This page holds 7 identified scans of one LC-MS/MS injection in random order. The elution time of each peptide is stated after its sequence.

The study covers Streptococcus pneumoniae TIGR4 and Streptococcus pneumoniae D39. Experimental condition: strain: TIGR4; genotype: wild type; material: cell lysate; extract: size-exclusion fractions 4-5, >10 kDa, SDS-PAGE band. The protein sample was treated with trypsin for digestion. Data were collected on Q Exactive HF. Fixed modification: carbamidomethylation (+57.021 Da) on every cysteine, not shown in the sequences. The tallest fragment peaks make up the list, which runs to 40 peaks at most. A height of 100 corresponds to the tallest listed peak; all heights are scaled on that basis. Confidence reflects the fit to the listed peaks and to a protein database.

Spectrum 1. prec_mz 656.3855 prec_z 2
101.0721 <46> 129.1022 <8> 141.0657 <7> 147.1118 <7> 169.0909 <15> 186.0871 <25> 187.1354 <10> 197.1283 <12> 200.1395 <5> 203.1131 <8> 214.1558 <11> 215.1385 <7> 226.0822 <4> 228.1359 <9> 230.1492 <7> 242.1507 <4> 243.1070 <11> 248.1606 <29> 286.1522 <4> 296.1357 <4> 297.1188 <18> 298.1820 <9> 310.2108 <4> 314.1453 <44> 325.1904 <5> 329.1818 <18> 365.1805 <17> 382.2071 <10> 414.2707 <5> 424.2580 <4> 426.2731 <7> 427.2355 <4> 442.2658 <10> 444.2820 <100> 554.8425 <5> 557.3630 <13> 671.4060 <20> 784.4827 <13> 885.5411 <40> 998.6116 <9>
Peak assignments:
y1 147.1118
y2 248.1606
y4 444.2820
y5 557.3630
y6 671.4060
y7 784.4827
y8 885.5411
y9 998.6116
b2 186.0871
b3 314.1453
b4 427.2355
y1-H2O 129.1022
y2-H2O 230.1492
y4-H2O 426.2731
y10-H2O²⁺ 554.8425
b3-H2O 296.1357
b3-NH3 297.1188
a3 286.1522
int(PV) 197.1283
int(IN-CO) 200.1395
int(QI-CO) 214.1558
int(IT) 215.1385
int(IN) 228.1359
int(QI) 242.1507
int(NQ) 243.1070
int(LPV) 310.2108
int(TIN) 329.1818
int(NLPV) 424.2580
int(ITIN) 442.2658
Imm-Q 101.0721
Likeliest peptide: ANQITINLPVTK
Confidence in the match: 99%
Alternatives: -
tR = 65.5 min

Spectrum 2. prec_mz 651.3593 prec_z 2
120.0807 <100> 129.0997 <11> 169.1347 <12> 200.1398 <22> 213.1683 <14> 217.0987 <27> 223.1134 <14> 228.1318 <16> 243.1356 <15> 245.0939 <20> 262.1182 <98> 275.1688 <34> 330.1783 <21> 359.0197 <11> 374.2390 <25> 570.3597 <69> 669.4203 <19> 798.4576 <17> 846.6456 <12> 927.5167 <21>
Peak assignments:
y3 275.1688
y4 374.2390
y6 570.3597
y7 669.4203
y8 798.4576
y9 927.5167
b2 262.1182
y2-H2O 200.1398
b2-NH3 245.0939
int(NI) 228.1318
int(IE) 243.1356
Imm-F 120.0807
Likeliest peptide: FNIEEVPVVGAK
Confidence in the match: 99%
Alternatives: -
tR = 69.4 min

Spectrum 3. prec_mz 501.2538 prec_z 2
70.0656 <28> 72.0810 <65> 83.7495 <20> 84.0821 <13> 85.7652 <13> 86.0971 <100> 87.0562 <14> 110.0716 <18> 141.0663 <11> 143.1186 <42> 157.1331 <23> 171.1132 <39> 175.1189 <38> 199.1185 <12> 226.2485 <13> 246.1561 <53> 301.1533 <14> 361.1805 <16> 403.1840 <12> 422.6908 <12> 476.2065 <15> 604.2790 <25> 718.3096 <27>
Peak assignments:
y1 175.1189
y2 246.1561
y3 361.1805
y4 476.2065
y5 604.2790
y6 718.3096
b2 171.1132
a2 143.1186
Imm-V 72.0810
Imm-L/I 86.0971
Imm-N 87.0562
Likeliest peptide: VAINQDDAR
Confidence in the match: 99%
Alternatives: -
tR = 33.7 min

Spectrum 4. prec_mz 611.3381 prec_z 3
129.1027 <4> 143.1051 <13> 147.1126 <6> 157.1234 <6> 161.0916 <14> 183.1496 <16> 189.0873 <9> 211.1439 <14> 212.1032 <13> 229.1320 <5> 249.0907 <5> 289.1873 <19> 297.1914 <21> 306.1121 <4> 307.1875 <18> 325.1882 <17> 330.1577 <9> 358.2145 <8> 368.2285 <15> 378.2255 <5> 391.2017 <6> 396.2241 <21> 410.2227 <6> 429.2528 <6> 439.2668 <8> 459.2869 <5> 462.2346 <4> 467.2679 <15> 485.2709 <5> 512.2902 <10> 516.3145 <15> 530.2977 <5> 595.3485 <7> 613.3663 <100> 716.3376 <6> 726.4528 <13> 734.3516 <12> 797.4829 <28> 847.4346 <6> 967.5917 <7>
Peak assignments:
y1 147.1126
y3 289.1873
y5 459.2869
y6 516.3145
y7 613.3663
y7²⁺ 307.1875
y8 726.4528
y9 797.4829
y11 967.5917
b2 189.0873
y1-H2O 129.1027
a2 161.0916
int(PL-CO) 183.1496
int(PL) 211.1439
int(PGG) 212.1032
int(TM[+15.9949]) 249.0907
int(TM[+15.9949]G) 306.1121
int(LPGG) 325.1882
int(PLF) 358.2145
int(PGGIA) 396.2241
int(PLFA) 429.2528
int(PLFAT) 530.2977
Likeliest peptide: TSPLFATM[+15.9949]GIALPGGIAAK
Confidence in the match: 99%
Alternatives: -
tR = 78.0 min

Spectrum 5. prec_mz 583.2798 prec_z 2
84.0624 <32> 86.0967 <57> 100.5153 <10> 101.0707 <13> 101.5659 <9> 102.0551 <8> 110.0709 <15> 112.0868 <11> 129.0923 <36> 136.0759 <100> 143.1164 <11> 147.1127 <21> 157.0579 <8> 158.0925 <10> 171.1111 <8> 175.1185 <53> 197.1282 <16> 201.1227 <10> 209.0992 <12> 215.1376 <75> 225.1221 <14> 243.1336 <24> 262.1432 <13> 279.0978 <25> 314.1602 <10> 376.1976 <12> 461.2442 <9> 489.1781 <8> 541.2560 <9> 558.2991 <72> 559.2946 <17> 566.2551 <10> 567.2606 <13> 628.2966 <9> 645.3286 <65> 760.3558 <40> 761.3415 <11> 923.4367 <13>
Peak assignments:
y1 175.1185
y4 461.2442
y5 558.2991
y6 645.3286
y7 760.3558
b2 243.1336
y1-NH3 158.0925
y6-NH3 628.2966
y6-H2O²⁺ 314.1602
b2-H2O 225.1221
a1 102.0551
a2 215.1376
int(YD) 279.0978
Imm-L/I 86.0967
Imm-Q 101.0707
Imm-R-NH3 112.0868
Imm-Y 136.0759
Likeliest peptide: ELYDSPSAQR
Confidence in the match: 99%
Alternatives: -
tR = 16.1 min

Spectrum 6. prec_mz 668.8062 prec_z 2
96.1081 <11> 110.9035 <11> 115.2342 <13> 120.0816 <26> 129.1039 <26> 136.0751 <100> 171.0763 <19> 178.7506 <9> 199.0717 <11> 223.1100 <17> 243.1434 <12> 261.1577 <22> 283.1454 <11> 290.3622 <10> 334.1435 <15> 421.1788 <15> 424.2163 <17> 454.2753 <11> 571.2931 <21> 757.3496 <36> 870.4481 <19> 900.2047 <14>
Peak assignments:
y2 261.1577
y3 424.2163
y4 571.2931
y6 757.3496
y7 870.4481
y1-H2O 129.1039
b2-H2O 199.0717
int(GEF) 334.1435
Imm-F 120.0816
Imm-Y 136.0751
Likeliest peptide: ESSYLGEFYNK
Confidence in the match: 99%
Alternatives: -
tR = 62.5 min

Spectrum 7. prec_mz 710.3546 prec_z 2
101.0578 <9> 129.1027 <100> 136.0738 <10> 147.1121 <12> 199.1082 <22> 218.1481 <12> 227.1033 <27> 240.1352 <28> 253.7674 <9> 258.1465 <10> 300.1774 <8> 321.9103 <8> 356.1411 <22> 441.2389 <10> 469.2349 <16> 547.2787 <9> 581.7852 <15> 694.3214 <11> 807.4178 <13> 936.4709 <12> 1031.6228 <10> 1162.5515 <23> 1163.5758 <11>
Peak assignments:
y1 147.1121
y2 218.1481
y5 547.2787
y7 807.4178
y8 936.4709
y10 1162.5515
y10²⁺ 581.7852
b2 258.1465
y1-H2O 129.1027
b2-H2O 240.1352
Likeliest peptide: KEPEEIFEEAAK
Confidence in the match: 99%
Alternatives: -
tR = 57.5 min